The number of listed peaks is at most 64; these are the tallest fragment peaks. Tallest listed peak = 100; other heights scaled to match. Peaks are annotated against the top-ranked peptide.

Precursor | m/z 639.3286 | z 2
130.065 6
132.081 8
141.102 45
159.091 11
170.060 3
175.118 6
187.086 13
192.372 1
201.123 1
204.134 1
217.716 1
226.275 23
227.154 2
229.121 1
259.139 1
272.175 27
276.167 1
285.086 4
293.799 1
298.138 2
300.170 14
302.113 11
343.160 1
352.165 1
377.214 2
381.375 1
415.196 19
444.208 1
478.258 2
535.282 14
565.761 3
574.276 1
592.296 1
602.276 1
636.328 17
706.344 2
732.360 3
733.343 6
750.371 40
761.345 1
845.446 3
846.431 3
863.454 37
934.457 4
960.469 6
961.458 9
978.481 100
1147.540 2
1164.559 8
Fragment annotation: 175.118 y1, 276.167 y2, 377.214 y3, 478.258 y4, 535.282 y5, 636.328 y6, 750.371 y7, 863.454 y8, 978.481 y9, 1164.559 y10, 300.170 b2, 415.196 b3, 259.139 y2-NH3, 732.360 y7-H2O, 733.343 y7-NH3, 845.446 y8-H2O, 846.431 y8-NH3, 960.469 y9-H2O, 961.458 y9-NH3, 1147.540 y10-NH3, 574.276 y10-NH3++, 272.175 a2, 302.113 int WD, 343.160 int DLN, 444.208 int DLNT, 159.091 imm(W)
Proposed sequence: LWDLNTGTTTR
Conf.: 0.99
Modifications: none | Calculated mass: 1276.6412 Da | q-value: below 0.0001 | Residues the ladder does not order: none

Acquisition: Species in the dataset: Synechocystis sp. PCC 6803 and Chlamydomonas reinhardtii. The study identifies interaction partners of the chloroplast protein VIA1 and the thylakoid remodelling factor VIPP1, using FLAG and anti-VIPP1 co-immunoprecipitation with mass spectrometry in Chlamydomonas reinhardtii under standard and high light, in wild type and via1 backgrounds, with bead-only or untagged controls. A FLAG IP of a tagged VIA1 ortholog in Synechocystis sp. PCC 6803 tests conservation. Sample details: extract: co-immunoprecipitation eluate, in-gel trypsin digest. Protease: trypsin. Fragmentation: HCD.